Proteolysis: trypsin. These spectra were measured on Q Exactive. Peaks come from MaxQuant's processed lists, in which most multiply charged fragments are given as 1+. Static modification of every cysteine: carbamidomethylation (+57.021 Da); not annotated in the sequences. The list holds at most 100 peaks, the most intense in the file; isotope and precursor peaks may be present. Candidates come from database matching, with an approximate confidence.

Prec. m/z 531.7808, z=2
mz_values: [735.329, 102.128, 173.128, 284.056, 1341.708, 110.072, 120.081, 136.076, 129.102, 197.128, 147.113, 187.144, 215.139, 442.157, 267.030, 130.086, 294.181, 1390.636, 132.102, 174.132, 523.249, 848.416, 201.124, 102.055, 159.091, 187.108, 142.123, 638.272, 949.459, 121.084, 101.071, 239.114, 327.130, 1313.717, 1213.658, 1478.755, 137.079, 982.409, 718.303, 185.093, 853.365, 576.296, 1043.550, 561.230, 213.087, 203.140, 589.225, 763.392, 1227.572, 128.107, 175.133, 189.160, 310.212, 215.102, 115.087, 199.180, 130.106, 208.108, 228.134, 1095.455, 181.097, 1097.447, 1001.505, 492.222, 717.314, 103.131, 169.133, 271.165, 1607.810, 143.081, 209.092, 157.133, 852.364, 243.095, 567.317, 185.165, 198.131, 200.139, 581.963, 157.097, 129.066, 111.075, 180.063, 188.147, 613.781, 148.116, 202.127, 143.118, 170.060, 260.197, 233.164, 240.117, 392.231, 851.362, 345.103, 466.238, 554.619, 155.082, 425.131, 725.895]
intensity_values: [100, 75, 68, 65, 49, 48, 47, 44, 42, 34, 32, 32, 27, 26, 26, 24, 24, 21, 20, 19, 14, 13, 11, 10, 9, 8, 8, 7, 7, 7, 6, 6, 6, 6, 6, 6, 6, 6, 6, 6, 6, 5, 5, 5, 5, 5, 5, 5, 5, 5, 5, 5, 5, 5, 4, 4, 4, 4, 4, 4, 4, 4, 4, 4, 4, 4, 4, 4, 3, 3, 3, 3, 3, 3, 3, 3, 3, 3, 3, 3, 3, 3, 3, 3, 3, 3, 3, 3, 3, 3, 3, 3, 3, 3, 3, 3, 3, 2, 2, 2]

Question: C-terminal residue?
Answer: Lysine, i.e. K.

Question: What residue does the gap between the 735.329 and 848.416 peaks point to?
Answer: A gap of 113.087 fits leucine or isoleucine (L/I), residue mass 113.084.

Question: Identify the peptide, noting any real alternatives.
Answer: ITIPDNDFK (prob. 90%)

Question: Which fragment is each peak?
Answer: y1 (147.11) | y2 (294.18) | y4 (523.25) | y5 (638.27) | y6 (735.33) | y7 (848.42) | y8 (949.46) | b2 (215.14) | y1-H2O (129.10) | y1-NH3 (130.09) | y6-H2O (717.31) | y6-NH3 (718.30) | b2-H2O (197.13) | b3-H2O (310.21) | a2 (187.14) | internal PDN (327.13) | internal DND (345.10) | internal PDND (442.16) | internal PDNDF (589.23) | Imm-F (120.08) | Imm-F M+1 (121.08) | y1-H2O M+1 (130.11) | y1 M+1 (148.12) | a2 M+1 (188.15) | b2-H2O M+1 (198.13)

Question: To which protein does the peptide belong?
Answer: Forkhead box K1 (foxk1, Q7SYM1), residues 180 to 188.

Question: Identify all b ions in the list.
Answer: b2.

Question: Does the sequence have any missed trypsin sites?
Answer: No, none.